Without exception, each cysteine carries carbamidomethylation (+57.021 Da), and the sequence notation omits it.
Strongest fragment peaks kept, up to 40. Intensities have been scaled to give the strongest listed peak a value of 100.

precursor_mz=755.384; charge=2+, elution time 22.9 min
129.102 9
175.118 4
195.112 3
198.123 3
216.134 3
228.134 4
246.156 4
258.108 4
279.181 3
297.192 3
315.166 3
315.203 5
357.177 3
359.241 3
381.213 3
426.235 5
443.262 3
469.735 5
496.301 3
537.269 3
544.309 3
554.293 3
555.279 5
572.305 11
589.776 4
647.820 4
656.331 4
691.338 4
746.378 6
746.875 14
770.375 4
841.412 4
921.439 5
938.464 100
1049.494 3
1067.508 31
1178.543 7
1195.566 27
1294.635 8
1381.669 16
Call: KSVQEPANCHLAR
Estimated probability: 99%
Theoretical neutral mass: 1508.7518 Da | Matched intensity: 94% | Bond coverage: 12 of 12 | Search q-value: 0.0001 | From protein: Serotransferrin (TF, F7DHR8) | Location: 588-600 | Protein's organism: Macaca mulatta | Order taken from the database: none
Annotation: 938.464 (y8), 1067.508 (y9), 1195.566 (y10), 1381.669 (y12), 746.875 (precursor-17^2+), 572.305 (b5), 1294.635 (y11), 1178.543 (y10-17), 746.378 (precursor-18^2+), 315.203 (b3), 555.279 (b5-17), 469.735 (y8^2+), 426.235 (b4-17), 921.439 (y8-17), 175.118 (y1), 647.820 (y11^2+), 258.108 (internal QE), 246.156 (y2), 841.412 (y7), 691.338 (y12^2+), 770.375 (y6), 589.776 (y10-17^2+), 228.134 (internal VQ), 656.331 (y5), 1049.494 (y9-18), 315.166 (internal SVQ), 554.293 (b5-18), 544.309 (a5), 496.301 (y4), 216.134 (b2), 359.241 (y3), 198.123 (b2-18), 443.262 (b4), 357.177 (internal VQE), 297.192 (b3-18)

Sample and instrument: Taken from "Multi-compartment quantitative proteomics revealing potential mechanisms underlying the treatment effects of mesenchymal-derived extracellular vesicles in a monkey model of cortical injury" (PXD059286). Species of origin: Macaca mulatta. Conditions of this sample: material: depleted plasma; health: cortical injury of primary motor cortex; time: 14 days after injury (before second infusion). Proteins were proteolysed with trypsin. Instrument used: Orbitrap Fusion Lumos. Fragmentation used: HCD.